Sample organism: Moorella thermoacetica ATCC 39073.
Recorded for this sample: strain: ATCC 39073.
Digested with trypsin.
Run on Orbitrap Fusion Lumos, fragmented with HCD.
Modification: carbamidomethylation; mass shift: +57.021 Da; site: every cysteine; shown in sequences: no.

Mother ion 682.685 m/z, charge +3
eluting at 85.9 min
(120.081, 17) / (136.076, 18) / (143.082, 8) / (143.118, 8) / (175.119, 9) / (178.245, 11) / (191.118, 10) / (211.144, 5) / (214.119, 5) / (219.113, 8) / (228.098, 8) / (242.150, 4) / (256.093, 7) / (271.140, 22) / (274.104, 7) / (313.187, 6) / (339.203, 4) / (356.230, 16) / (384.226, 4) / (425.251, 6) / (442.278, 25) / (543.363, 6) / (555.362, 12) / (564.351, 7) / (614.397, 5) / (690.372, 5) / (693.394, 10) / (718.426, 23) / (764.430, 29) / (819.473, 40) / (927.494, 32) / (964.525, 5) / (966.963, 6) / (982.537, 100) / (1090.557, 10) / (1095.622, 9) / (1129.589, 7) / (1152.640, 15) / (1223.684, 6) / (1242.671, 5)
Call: FAEYGVHLEEADAAAILAR
Confidence: 90%
Modified residues: none
Calculated monoisotopic mass: 2045.0218 Da
Neutral mass: 2045.033 Da
Ions assigned:
  120.081 imm(F)
  136.076 imm(Y)
  175.119 y1
  191.118 a2
  219.113 b2
  543.363 y5
  614.397 y6
  690.372 y13(2+)
  982.537 y10-18
  1129.589 y11
  1242.671 y12
Likely co-fragmented peptide: AAAGIYTYLPLGR [z=2] - b2 143.082, b3 214.119, b4 271.140, b5 384.226, y4 442.278, y5 555.362, y6 718.426, y7 819.473, y9 1095.622, y10 1152.640, y11 1223.684